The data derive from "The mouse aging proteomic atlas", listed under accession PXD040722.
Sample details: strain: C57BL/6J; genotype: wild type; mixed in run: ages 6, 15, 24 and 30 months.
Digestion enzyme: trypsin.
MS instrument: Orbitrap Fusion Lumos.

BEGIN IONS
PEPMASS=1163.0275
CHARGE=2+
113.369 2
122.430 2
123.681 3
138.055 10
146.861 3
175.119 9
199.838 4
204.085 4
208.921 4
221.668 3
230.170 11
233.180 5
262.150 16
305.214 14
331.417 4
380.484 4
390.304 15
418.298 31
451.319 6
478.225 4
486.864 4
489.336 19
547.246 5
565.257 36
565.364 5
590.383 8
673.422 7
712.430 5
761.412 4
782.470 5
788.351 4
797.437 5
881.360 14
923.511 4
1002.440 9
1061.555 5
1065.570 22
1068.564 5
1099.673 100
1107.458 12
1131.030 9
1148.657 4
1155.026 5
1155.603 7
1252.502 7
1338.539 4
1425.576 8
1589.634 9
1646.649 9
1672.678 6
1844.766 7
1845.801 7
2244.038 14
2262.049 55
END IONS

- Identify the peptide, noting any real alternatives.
  (tmtpro)-LATM(ox)YSSGSPEGGSDSSESR - confident

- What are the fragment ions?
  * 175.119 = y1
* 262.150 = y2
* 478.225 = y4
* 565.257 = y5
* 881.360 = y9
* 1107.458 = y11
* 1338.539 = y14
* 1425.576 = y15
* 418.298 = b1
* 489.336 = b2
* 590.383 = b3
* 547.246 = y5-H2O
* 673.422 = b4-CH4SO
* 923.511 = b6-CH4SO
* 390.304 = a1
* 1131.030 = precursor-CH4SO²⁺
* 305.214 = tag ion

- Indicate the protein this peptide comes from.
  E3 ubiquitin-protein ligase HECTD1 (Hectd1, Q69ZR2), residues 703 to 722.